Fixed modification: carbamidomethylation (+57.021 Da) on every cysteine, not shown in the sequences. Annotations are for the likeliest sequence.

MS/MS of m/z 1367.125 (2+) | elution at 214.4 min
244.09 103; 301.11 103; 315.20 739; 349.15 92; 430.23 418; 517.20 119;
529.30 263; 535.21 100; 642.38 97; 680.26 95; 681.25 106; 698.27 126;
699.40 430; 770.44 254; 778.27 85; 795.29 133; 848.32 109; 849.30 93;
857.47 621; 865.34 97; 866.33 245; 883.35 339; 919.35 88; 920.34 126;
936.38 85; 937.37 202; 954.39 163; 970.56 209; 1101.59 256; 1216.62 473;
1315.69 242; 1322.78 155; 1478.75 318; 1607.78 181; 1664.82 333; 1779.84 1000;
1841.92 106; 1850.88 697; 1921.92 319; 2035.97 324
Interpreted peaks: y3 +PAK at 315.20, y4 +D at 430.23, y5 +V at 529.30, y6 +I at 642.38, y7 +G at 699.40, y8 +A at 770.44, y9 +S at 857.47, y10 +L at 970.56, y11 +M at 1101.59, y12 +D at 1216.62, y13 +V at 1315.69, y14 +Y at 1478.75, y15 +E at 1607.78, y16 +G at 1664.82, y17 +N(+0.98) at 1779.84, y18 +A at 1850.88, y19 +A at 1921.92, y20 +N at 2035.97, b3 +SFN at 349.15, b5 +EG at 535.21, b6 +Y at 698.27, b8 +NA at 883.35, b9 +A at 954.39, b5-H2O at 517.20, b6-H2O at 680.26, b6-NH3 at 681.25, b7-NH3 at 795.29, b8-H2O at 865.34, b8-NH3 at 866.33, b9-H2O at 936.38, b9-NH3 at 937.37, int NE at 244.09, int NEG at 301.11
Proposed peptide: SFNEGYNAAN(+0.98)GEYVDMLSAGIVDPAK - 0.99
PTMs: deamidation on N10; Calculated mass: 2732.2276 Da; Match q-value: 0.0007; Measured neutral mass: 2732.235 Da; Residues the ladder does not order: S1-N3, E4-G5, P24-K26

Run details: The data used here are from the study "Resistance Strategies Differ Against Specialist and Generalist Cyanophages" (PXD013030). Recorded for this sample: organism: Synechococcus; treatment: cyanophage infection. The digesting enzyme was trypsin. Mass spectrometer Q Exactive, fragmentation HCD.